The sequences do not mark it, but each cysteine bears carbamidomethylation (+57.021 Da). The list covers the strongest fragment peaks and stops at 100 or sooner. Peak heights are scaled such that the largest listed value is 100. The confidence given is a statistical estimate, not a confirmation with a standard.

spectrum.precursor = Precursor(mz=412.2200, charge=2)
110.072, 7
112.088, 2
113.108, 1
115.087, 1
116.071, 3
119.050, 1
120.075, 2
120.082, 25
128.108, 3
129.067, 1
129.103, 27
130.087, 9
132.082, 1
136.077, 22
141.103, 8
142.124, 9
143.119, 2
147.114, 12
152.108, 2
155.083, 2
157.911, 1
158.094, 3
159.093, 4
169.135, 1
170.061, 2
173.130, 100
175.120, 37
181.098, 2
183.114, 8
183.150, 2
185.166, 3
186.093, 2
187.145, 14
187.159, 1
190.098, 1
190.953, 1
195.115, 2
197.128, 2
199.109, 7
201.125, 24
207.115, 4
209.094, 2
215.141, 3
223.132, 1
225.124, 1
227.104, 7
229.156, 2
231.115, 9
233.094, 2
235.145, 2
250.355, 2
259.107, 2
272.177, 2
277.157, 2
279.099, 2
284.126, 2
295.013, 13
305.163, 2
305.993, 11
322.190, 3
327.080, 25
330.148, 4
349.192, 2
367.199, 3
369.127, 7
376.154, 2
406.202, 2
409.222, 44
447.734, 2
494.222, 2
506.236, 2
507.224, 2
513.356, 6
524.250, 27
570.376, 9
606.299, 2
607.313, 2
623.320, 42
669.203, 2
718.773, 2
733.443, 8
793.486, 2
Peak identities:
175.120	y_1 +R
322.190	y_2 +F
409.222	y_3 +S
524.250	y_4 +D
623.320	y_5 +V
201.125	b_2 +SL
158.094	y_1-NH3
305.163	y_2-NH3
506.236	y_4-H2O
507.224	y_4-NH3
183.114	b_2-H2O
173.130	a_2
112.088	imm R-NH3
120.082	imm F
Match: SLVDSFR
Confidence in the match: confident
Theoretical neutral mass: 822.4236 Da; Mass error: +2.3 ppm; Matched intensity: 51%; Backbone bonds with an ion: 5 of 6; From protein: Mitochondrial 2-oxodicarboxylate carrier (SLC25A21, Q9BQT8); Location: 55-61; Observed mass: 822.425 Da; Residues the ladder does not order: S1-L2

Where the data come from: This one is from Homo sapiens. Proteolysis: trypsin. Fragmentation mode: HCD.